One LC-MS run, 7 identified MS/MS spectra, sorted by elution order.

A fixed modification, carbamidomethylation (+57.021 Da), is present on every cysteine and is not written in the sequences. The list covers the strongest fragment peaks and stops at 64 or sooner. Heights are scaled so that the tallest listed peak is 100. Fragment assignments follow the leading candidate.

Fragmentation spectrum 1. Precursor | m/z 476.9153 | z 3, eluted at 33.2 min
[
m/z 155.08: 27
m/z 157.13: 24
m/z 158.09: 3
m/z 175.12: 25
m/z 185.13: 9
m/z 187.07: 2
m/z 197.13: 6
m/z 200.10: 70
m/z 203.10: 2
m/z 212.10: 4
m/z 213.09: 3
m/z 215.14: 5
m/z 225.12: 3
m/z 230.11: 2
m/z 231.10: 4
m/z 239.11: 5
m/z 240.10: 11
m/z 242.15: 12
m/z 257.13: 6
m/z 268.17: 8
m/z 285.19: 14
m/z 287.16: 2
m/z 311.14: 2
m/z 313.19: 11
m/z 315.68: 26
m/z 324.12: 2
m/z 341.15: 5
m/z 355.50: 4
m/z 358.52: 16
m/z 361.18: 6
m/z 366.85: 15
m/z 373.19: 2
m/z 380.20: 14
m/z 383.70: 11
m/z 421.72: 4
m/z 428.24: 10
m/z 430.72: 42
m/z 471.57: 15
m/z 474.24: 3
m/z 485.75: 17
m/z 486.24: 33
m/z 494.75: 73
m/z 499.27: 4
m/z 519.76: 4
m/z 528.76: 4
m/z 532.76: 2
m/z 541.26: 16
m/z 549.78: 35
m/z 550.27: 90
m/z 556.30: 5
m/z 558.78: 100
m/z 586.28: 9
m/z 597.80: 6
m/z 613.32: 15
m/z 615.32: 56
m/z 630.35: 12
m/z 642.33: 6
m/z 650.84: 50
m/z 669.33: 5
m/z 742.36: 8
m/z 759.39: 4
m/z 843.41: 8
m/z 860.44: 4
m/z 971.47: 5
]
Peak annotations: y1 (175.12); y6(2+) (287.16); y7 (630.35); y7(2+) (315.68); y8 (759.39); y8(2+) (380.20); y9 (860.44); y9(2+) (430.72); y10(2+) (494.75); y11(2+) (558.78); y12(2+) (615.32); y13(2+) (650.84); b3 (200.10); b4 (313.19); y1-NH3 (158.09); y4-NH3 (428.24); y5-NH3 (499.27); y6-NH3 (556.30); y7-NH3 (613.32); y8-NH3 (742.36); y9-NH3 (843.41); y9-H2O(2+) (421.72); y10-NH3 (971.47); y10-H2O(2+) (485.75); y10-NH3(2+) (486.24); y11-H2O(2+) (549.78); y11-NH3(2+) (550.27); y13-NH3(2+) (642.33); a4 (285.19); int AL-CO (157.13); int AL (185.13); int EG (187.07); int TE-CO (203.10); int QT-H2O (212.10); int TE-H2O (213.09); int QT (230.11); int TE (231.10); int LQ (242.15); int QQ (257.13)
First choice: GAALQQTEGGAGGRR (0.99)
Molecular formula: C56H97N23O21 | Protein: Biopolymer transport protein, ExbD/TolR family (SPO3111, Q5LNU2) | Neutral mass: 1427.724 Da

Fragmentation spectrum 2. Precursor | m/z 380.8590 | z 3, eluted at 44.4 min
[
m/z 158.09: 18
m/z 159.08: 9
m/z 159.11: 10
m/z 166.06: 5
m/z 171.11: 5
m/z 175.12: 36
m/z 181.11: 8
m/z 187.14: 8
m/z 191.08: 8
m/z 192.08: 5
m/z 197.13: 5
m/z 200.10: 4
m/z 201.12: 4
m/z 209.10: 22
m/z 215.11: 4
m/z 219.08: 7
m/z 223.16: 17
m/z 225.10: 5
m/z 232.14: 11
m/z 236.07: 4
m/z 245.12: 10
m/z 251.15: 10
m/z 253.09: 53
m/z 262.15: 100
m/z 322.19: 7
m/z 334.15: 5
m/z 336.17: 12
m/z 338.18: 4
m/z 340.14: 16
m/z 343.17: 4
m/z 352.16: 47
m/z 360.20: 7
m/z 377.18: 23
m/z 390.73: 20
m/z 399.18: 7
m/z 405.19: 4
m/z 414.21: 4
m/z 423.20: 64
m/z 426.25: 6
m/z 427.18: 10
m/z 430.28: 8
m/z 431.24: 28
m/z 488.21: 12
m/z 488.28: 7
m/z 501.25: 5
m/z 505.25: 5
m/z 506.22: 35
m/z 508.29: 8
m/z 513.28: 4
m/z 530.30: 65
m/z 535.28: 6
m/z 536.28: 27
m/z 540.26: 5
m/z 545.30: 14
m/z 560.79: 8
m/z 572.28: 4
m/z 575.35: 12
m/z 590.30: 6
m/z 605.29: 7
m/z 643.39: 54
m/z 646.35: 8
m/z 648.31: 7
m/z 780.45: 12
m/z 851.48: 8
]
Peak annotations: y1 (175.12); y2 (262.15); y3 (377.18); y4 (506.22); y5 (605.29); y9(2+) (513.28); b2 (253.09); b3 (352.16); b4 (423.20); b5 (536.28); y1-NH3 (158.09); y2-NH3 (245.12); y4-H2O (488.21); b3-H2O (334.15); b4-H2O (405.19); a2 (225.10); a5 (508.29); int VA (171.11)
First choice: DHVALVEDSR (0.99)
Molecular formula: C47H77N15O18 | Protein: Alanine--tRNA ligase (alaS, Q5LRU1) | Neutral mass: 1139.555 Da
Likely interfering peptide: ASMAHIVAQGR (3+, m/z 380.87): b2 (159.08); y2 (232.14); y3 (360.20); y4 (431.24); y5 (530.30); y6 (643.39); y7 (780.45); y8 (851.48)

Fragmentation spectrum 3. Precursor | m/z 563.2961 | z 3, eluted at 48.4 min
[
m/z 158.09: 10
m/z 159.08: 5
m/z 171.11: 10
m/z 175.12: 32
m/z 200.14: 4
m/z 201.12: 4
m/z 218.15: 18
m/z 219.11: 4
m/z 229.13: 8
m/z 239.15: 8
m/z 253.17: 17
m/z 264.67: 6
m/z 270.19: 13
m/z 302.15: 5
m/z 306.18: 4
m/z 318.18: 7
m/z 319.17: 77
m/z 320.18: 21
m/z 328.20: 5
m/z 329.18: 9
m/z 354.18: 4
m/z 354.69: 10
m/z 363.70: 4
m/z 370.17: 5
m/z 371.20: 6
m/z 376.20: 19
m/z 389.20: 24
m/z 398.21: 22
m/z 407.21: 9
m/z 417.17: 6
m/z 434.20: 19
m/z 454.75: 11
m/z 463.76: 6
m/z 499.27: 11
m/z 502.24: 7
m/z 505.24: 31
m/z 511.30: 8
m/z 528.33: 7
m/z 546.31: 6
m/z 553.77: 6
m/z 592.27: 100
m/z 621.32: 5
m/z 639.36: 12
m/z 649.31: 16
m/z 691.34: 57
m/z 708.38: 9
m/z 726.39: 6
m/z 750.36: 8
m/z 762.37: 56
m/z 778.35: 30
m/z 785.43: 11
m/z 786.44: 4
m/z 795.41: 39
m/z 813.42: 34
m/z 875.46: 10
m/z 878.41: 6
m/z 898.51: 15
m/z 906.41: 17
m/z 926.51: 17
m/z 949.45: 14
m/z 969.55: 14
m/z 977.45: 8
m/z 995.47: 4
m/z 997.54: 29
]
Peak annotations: y1 (175.12); y3 (319.17); y4 (434.20); y5 (505.24); y6 (592.27); y7 (691.34); y8 (762.37); y9 (875.46); b2 (270.19); b5 (511.30); b6 (639.36); b6(2+) (320.18); b7 (726.39); b7(2+) (363.70); b8 (813.42); b8(2+) (407.21); b9 (926.51); b9(2+) (463.76); b10 (997.54); b10(2+) (499.27); y1-NH3 (158.09); y3-NH3 (302.15); y4-NH3 (417.17); b2-NH3 (253.17); b7-H2O (708.38); b7-H2O(2+) (354.69); b8-H2O (795.41); b8-H2O(2+) (398.21); b9-H2O(2+) (454.75); a8 (785.43); a9 (898.51); a10 (969.55); int SA (159.08); int AV (171.11); int SL (201.12); int AVSA (329.18); int PSGQ (370.17)
First choice: LRPSGQSSLAVSADGSR (0.99)
Molecular formula: C68H118N24O26 | Protein: Coenzyme PQQ synthesis protein B (pqqB, Q5LTB1) | Neutral mass: 1686.866 Da
Likely interfering peptide: VRDMFEQAK (2+, m/z 562.28): y2 (218.15); b3 (371.20); b4 (502.24); b5 (649.31); b6 (778.35); b7 (906.41); b8 (977.45)

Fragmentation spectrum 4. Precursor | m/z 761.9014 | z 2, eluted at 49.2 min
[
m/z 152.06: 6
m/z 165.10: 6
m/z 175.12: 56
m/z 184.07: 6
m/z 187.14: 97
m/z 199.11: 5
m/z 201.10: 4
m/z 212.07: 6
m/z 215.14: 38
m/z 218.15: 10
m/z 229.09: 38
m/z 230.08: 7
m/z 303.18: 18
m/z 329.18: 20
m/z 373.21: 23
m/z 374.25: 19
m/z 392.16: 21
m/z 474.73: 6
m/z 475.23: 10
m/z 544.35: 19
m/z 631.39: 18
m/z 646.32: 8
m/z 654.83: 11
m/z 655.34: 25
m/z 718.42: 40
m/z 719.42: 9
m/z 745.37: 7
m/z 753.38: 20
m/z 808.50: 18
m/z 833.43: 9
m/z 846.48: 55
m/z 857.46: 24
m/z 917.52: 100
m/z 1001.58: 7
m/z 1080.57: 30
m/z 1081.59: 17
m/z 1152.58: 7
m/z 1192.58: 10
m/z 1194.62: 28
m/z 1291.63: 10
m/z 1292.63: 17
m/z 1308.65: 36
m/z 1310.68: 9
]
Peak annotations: y1 (175.12); y3 (374.25); y5 (544.35); y6 (631.39); y7 (718.42); y8 (846.48); y9 (917.52); y10 (1080.57); y11 (1194.62); y12 (1308.65); y12(2+) (654.83); b2 (215.14); b3 (329.18); y12-NH3 (1291.63); y12-NH3(2+) (646.32); a2 (187.14); parent-NH3(2+) (753.38); int NN-CO (201.10); int NN (229.09); int NNY (392.16)
First choice: TINNYAQSSGIAKR (0.99)
Molecular formula: C64H107N21O22 | Protein: DNA gyrase subunit B (gyrB, Q5LWU8) | Neutral mass: 1521.788 Da

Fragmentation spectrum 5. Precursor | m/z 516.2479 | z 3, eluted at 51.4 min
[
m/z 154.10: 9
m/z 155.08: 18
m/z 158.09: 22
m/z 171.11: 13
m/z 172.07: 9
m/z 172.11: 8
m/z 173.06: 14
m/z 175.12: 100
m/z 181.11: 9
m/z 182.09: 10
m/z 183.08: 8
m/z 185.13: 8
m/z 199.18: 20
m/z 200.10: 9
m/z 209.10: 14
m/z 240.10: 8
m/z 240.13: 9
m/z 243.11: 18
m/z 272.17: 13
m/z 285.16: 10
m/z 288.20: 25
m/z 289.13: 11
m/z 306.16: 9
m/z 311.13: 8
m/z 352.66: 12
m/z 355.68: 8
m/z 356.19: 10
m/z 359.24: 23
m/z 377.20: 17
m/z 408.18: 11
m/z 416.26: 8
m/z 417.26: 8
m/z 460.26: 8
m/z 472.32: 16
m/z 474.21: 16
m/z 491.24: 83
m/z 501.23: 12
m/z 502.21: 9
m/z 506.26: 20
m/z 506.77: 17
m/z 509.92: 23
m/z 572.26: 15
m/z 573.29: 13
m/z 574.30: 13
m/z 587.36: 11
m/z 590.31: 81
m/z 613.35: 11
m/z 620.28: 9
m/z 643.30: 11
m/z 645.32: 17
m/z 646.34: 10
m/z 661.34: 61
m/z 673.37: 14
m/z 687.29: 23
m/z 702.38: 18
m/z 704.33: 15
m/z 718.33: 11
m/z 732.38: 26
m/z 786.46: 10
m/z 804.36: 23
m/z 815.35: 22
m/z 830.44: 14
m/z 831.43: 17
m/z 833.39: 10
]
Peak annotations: y1 (175.12); y2 (306.16); y3 (377.20); y4 (491.24); y5 (590.31); y6 (661.34); y7 (732.38); b2 (173.06); b5 (501.23); b6 (572.26); b7 (687.29); b8 (815.35); b8(2+) (408.18); y1-NH3 (158.09); y2-NH3 (289.13); y4-NH3 (474.21); int AV (171.11); int QA-CO (172.11); int QA (200.10); int AVN (285.16); int AAVN (356.19)
First choice: GDEKAADQAAVNAMR (0.99)
Molecular formula: C61H103N21O24S | Protein: Fructose-1,6-bisphosphatase (glpX, Q5LSN4) | Neutral mass: 1545.722 Da

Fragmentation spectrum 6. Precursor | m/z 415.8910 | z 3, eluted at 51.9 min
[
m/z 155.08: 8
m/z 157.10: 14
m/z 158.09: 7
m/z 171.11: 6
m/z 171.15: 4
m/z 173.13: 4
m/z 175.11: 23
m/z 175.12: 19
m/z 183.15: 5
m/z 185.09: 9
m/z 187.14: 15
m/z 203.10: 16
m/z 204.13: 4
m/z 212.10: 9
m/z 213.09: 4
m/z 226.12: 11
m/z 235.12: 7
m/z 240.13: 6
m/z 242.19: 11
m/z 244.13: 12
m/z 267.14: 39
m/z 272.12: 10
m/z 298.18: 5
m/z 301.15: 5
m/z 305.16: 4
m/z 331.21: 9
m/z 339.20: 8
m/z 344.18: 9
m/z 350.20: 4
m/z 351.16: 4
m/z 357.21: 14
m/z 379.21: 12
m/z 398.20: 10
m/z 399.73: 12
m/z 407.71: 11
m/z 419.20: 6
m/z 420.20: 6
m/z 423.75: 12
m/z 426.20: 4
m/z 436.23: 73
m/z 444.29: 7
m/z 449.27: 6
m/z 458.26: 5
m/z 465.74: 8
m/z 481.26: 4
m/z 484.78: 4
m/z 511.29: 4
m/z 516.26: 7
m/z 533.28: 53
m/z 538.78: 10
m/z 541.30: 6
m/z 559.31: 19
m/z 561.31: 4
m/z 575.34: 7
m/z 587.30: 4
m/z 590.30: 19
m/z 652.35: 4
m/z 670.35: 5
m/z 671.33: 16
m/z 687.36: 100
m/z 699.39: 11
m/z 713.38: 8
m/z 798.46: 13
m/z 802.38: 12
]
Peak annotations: y1 (175.12); y3 (379.21); y4 (436.23); y5 (533.28); y5(2+) (267.14); y6 (590.30); y7 (687.36); y7(2+) (344.18); y8 (802.38); y9(2+) (465.74); b2 (203.10); b5 (559.31); b7 (713.38); y1-NH3 (158.09); y2-NH3 (305.16); y4-NH3 (419.20); y5-NH3 (516.26); b2-H2O (185.09); b3-H2O (298.18); b5-H2O (541.30); a2 (175.11); int PG (155.08); int GPG (212.10); int DP (213.09); int IK (242.19); int KD (244.13); int IKD (357.21); int KDPG (398.20); int TIKD (458.26)
First choice: TTIKDPGPGGFR (0.99)
Molecular formula: C55H88N16O17 | Protein: Glucose-6-phosphate 1-dehydrogenase (zwf-2, Q5LP19) | Neutral mass: 1244.651 Da

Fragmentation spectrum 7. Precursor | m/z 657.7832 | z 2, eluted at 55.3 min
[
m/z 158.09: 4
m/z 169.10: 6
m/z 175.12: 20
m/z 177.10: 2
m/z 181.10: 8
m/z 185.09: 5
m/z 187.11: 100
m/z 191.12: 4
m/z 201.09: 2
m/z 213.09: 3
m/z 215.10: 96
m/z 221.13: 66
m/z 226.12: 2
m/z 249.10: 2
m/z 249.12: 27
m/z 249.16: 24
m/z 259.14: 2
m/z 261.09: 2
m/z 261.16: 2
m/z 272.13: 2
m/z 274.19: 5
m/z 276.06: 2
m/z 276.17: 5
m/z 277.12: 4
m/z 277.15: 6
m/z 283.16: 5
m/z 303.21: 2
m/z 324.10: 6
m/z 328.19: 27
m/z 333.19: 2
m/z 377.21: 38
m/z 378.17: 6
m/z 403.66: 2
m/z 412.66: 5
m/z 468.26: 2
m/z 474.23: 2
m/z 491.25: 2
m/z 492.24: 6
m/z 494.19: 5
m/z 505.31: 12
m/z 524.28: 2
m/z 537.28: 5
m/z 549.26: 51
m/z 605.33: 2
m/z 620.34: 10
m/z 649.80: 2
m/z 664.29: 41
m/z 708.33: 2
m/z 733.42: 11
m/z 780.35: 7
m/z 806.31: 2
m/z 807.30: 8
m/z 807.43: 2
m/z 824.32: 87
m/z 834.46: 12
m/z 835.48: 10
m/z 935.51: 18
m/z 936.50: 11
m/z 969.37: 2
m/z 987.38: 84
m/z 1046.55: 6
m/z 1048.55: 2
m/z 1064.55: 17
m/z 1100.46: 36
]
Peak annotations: y1 (175.12); y2 (276.17); y3 (377.21); y4 (492.24); y5 (549.26); y6 (664.29); y7 (824.32); y7(2+) (412.66); y8 (987.38); y8(2+) (494.19); y9 (1100.46); b2 (215.10); b3 (328.19); b4 (491.25); y1-NH3 (158.09); y2-NH3 (259.14); y4-H2O (474.23); y7-H2O (806.31); y7-NH3 (807.30); y7-H2O(2+) (403.66); y8-H2O (969.37); a2 (187.11); int LY-CO (249.16); int CD (276.06); int LY (277.15); int YC (324.10)
First choice: DVLYCDGDTTR (0.99)
Molecular formula: C53H83N15O22S | Protein: Isoleucine--tRNA ligase (ileS, Q5LNR7) | Neutral mass: 1313.552 Da

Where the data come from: The study's record names Alteromonas macleodii and Ruegeria pomeroyi DSS-3. Sample details: strain: DSS-3; material: cells; medium: acetate. Peptides were produced with trypsin as the protease. Data acquired on Orbitrap Fusion.